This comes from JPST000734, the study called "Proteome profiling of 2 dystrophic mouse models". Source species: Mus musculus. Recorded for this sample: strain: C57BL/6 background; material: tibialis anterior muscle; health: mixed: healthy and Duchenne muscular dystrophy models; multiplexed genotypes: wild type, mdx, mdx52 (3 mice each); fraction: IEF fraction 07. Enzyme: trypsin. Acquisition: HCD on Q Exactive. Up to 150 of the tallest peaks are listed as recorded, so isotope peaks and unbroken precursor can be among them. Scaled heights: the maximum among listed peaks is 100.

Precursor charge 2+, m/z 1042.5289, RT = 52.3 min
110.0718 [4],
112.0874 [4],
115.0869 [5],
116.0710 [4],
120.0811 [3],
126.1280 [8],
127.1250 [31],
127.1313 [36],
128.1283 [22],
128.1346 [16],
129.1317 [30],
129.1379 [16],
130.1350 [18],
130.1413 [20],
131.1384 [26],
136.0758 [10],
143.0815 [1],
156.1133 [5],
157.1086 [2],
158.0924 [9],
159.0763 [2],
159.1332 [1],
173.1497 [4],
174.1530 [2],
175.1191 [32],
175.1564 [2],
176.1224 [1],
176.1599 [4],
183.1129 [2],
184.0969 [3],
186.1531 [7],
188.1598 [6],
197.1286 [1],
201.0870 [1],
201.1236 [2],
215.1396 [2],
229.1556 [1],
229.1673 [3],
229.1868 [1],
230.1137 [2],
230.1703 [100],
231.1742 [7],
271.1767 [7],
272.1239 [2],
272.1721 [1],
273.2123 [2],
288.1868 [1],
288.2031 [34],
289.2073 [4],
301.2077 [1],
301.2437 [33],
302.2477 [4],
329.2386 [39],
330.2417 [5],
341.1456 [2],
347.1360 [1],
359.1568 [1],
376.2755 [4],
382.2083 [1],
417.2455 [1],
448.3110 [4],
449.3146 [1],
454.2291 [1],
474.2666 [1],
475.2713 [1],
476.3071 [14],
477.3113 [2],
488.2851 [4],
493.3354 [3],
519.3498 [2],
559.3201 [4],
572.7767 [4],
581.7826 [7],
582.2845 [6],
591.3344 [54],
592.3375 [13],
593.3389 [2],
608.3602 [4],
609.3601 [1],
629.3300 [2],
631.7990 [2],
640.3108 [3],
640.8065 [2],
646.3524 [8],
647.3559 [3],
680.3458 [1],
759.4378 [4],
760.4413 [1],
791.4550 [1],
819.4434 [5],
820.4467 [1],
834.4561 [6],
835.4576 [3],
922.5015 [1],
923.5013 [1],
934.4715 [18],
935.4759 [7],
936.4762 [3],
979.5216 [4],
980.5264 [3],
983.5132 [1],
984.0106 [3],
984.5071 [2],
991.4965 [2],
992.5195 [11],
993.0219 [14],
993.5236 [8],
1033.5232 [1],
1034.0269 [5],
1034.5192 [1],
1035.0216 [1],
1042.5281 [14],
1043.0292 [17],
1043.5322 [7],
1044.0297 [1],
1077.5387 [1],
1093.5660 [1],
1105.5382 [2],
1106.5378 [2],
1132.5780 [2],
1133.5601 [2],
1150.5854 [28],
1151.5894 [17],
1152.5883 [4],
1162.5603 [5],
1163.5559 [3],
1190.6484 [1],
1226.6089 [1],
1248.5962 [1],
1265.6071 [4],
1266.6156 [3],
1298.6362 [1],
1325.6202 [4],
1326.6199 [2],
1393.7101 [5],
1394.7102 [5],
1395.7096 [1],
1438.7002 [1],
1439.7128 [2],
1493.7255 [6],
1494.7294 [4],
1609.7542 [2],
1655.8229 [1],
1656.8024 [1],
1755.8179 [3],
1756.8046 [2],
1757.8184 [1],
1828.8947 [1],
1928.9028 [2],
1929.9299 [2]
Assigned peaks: 112.0874 is imm R-NH3, 115.0869 is int(AA-CO), 120.0811 is imm F, 126.1280 is tag reporter, 127.1250 is tag reporter, 127.1313 is tag reporter, 128.1283 is tag reporter, 128.1346 is tag reporter, 129.1317 is tag reporter, 129.1379 is tag reporter, 130.1350 is tag reporter, 130.1413 is tag reporter, 131.1384 is tag reporter, 136.0758 is imm Y, 143.0815 is int(AA), 157.1086 is y1-H2O, 158.0924 is y1-NH3, 159.0763 is int(SA), 175.1191 is y1, 176.1224 is y1 isotope, 183.1129 is int(IS-H2O), 201.0870 is int(AE), 201.1236 is int(IS), 230.1137 is int(SAA), 230.1703 is tag ion, 231.1742 is tag ion isotope, 271.1767 is y2-NH3, 272.1239 is int(AAE), 288.2031 is y2, 289.2073 is y2 isotope, 301.2437 is a1, 302.2477 is a1 isotope, 329.2386 is b1, 330.2417 is b1 isotope, 359.1568 is int(SAAE), 417.2455 is y3, 448.3110 is a2, 449.3146 is a2 isotope, 476.3071 is b2, 477.3113 is b2 isotope, 488.2851 is y4, 559.3201 is y5, 572.7767 is b8-H2O++, 581.7826 is b8++, 582.2845 is b8++ isotope, 591.3344 is b3, 592.3375 is b3 isotope, 593.3389 is b3 2nd isotope, 629.3300 is y6-NH3, 646.3524 is y6, 647.3559 is y6 isotope, 759.4378 is y7, 760.4413 is y7 isotope, 791.4550 is a4, 819.4434 is b4, 820.4467 is b4 isotope, 922.5015 is y8, 923.5013 is y8 isotope, 934.4715 is b5, 935.4759 is b5 isotope, 936.4762 is b5 2nd isotope, 979.5216 is y9, 980.5264 is y9 isotope, 991.4965 is b6, 1033.5232 is p-H2O++, 1042.5281 is p++, 1043.0292 is p++ isotope, 1043.5322 is p++ 2nd isotope, 1044.0297 is p++ 3rd isotope, 1077.5387 is a7, 1093.5660 is y10, 1105.5382 is b7, 1106.5378 is b7 isotope, 1132.5780 is y11-H2O, 1133.5601 is y11-NH3, 1150.5854 is y11, 1151.5894 is y11 isotope, 1152.5883 is y11 2nd isotope, 1162.5603 is b8, 1163.5559 is b8 isotope, 1248.5962 is y12-NH3, 1265.6071 is y12, 1266.6156 is y12 isotope, 1325.6202 is b9, 1326.6199 is b9 isotope, 1438.7002 is b10, 1493.7255 is y13, 1494.7294 is y13 isotope, 1755.8179 is y15
First choice: [TMT6plex]-VFDK[Succinyl]DGNGYISAAELR (confidence 90%)
Formula: C89[13C]4H143N22[15N]O31; Calculated mass: 2083.0425 Da; Matched intensity: 84%; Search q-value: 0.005; Precursor neutral mass: 2083.043 Da